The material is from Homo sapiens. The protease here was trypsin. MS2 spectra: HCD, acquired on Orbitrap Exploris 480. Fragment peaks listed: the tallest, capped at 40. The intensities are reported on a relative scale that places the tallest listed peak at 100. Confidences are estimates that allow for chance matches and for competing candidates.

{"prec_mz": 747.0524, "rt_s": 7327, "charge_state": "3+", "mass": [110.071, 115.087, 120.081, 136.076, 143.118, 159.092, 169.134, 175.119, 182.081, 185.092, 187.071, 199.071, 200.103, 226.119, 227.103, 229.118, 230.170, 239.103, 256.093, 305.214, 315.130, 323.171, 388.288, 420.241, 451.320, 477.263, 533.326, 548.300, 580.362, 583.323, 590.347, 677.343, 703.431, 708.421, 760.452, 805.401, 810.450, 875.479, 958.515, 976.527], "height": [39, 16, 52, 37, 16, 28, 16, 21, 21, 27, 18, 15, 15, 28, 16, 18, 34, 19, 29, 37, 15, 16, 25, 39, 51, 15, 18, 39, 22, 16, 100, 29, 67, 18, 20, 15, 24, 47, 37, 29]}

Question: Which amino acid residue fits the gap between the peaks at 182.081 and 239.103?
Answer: A difference of 57.022 is observed; it matches glycine (G), residue mass 57.021.

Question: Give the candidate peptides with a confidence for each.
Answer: {"(+304.21)-DLGLGDTVEGLDAQVVNGY": 0.99}

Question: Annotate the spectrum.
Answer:
182.081	y1
239.103	y2
420.241	b1
533.326	b2
590.347	b3
703.431	b4
760.452	b5
875.479	b6
976.527	b7
958.515	b7-18
315.130	int(DAQ)
136.076	imm. Y
305.214	whole tag

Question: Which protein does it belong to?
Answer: Squalene monooxygenase (SQLE, Q14534), residues 177 to 195.

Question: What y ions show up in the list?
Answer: y1 and y2.